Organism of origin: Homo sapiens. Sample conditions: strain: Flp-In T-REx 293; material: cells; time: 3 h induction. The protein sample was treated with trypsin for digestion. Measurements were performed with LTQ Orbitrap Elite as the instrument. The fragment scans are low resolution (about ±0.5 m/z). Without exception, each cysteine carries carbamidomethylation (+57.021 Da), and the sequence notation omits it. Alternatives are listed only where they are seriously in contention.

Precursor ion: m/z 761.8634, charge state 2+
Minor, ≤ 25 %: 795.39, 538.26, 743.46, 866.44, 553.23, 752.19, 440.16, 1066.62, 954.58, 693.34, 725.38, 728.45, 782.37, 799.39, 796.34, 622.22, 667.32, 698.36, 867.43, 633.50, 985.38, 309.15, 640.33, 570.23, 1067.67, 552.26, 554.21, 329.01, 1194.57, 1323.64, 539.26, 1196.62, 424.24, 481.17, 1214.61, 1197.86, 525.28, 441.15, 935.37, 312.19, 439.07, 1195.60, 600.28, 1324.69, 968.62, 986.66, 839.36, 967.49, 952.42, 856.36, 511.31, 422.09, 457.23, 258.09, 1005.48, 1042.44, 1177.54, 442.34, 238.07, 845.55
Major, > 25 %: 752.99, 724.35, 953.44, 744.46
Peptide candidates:
#1 QAEQLSAAGEGGDAGR[Label:13C(6)] - very high
Modified residues: a heavy SILAC label on R16; Chemical formula: C53[13C]6H97N21O26; Monoisotopic mass: 1521.7115 Da; Precursor mass error: +0.5 ppm; Explained intensity: 76%; Bonds covered: 12 of 15; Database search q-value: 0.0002; From protein: RNA-binding protein PNO1 (PNO1, Q9NRX1); Position in protein: 31-46; Taxon: Homo sapiens; Neutral mass: 1521.712 Da
Marked peaks:
  309.15 y(3)
  329.01 b(3)
  424.24 y(4)
  440.16 b(4)-17
  441.15 b(4)-17 isotope
  457.23 b(4)
  481.17 y(5)
  538.26 y(6)
  539.26 y(6) isotope
  552.26 b(5)-18
  553.23 b(5)-17
  554.21 b(5)-17 isotope
  570.23 b(5)
  640.33 b(6)-17
  667.32 y(7)
  724.35 y(8)
  725.38 y(8) isotope
  728.45 b(7)
  752.99 prec-18(2+)
  782.37 b(8)-17
  795.39 y(9)
  796.34 y(9) isotope
  799.39 b(8)
  866.44 y(10)
  867.43 y(10) isotope
  953.44 y(11)
  954.58 y(11) isotope
  967.49 b(10)-18
  985.38 b(10)
  1066.62 y(12)
  1067.67 y(12) isotope
  1194.57 y(13)
  1195.60 y(13) isotope
  1196.62 b(13)-18
  1214.61 b(13)
  1323.64 y(14)